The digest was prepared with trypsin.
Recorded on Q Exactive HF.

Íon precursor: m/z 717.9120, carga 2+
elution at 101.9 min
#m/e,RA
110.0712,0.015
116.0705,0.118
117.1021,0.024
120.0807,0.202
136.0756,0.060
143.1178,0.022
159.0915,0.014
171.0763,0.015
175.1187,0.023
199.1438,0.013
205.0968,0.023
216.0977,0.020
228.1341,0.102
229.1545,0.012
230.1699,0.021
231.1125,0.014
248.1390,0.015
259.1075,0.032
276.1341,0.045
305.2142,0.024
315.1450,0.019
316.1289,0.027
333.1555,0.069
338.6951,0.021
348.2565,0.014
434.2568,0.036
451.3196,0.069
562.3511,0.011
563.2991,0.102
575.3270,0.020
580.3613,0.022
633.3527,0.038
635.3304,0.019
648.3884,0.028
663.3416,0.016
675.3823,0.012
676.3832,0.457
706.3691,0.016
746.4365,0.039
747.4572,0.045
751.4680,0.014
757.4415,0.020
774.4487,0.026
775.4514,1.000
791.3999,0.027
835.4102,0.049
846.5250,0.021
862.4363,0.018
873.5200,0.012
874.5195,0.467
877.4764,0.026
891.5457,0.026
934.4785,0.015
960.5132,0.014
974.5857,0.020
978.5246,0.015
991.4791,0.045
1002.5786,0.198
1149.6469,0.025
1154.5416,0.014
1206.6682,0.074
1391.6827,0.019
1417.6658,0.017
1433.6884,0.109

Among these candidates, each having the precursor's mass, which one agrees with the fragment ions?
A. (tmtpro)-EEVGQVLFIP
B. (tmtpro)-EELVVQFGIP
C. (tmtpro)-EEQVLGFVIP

The answer is B, (tmtpro)-EELVVQFGIP. Looking at matched b and y ions, we get 5 for A, 10 for B and 6 for C.

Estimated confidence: high
Explained peaks: {"b4": 775.45, "b5": 874.52, "b3": 676.38, "Imm-F": 120.08, "b6": 1002.58, "y1": 116.07, "b2": 563.30, "internal VQ": 228.13, "b8": 1206.67, "internal QFG": 333.16, "internal QF": 276.13, "a4": 747.46, "b1": 434.26, "a3": 648.39, "b7": 1149.65, "cleaved tag": 305.21, "internal FG": 205.10, "a5": 846.53, "a6": 974.59, "b4-H2O": 757.44, "internal QF-CO": 248.14, "internal VV": 199.14, "y2": 229.15}